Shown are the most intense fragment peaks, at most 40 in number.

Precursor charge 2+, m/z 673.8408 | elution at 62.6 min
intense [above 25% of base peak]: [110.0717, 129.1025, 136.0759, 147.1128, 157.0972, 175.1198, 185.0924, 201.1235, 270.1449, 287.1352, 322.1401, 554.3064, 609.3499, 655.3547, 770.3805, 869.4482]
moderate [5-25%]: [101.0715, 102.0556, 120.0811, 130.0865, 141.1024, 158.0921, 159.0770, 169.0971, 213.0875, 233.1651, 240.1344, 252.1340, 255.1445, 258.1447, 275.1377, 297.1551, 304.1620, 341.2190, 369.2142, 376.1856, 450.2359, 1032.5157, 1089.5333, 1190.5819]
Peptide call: GVTGYVDTPQGPR (99%)
Modifications: none; Elemental formula: C58H91N17O20; Share of listed intensity explained: 60%; Cleavages seen: 8 of 12; Protein's organism: Caenorhabditis elegans
Peak annotations: {"101.07": "Imm-Q", "129.10": "a2", "136.08": "Imm-Y", "157.10": "b2", "158.09": "y1-NH3", "159.08": "internal TG", "175.12": "y1", "201.12": "internal VT", "240.13": "b3-H2O", "255.14": "y2-NH3", "258.14": "b3", "297.16": "b4-H2O", "322.14": "internal TGY", "554.31": "y5", "655.35": "y6", "770.38": "y7", "869.45": "y8", "1032.52": "y9", "1089.53": "y10", "1190.58": "y11"}

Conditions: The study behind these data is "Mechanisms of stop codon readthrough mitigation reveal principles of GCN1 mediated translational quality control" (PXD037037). Species in the dataset: Caenorhabditis elegans and Homo sapiens. Enzymatic digestion was performed using trypsin. Acquisition: HCD on Q Exactive HF.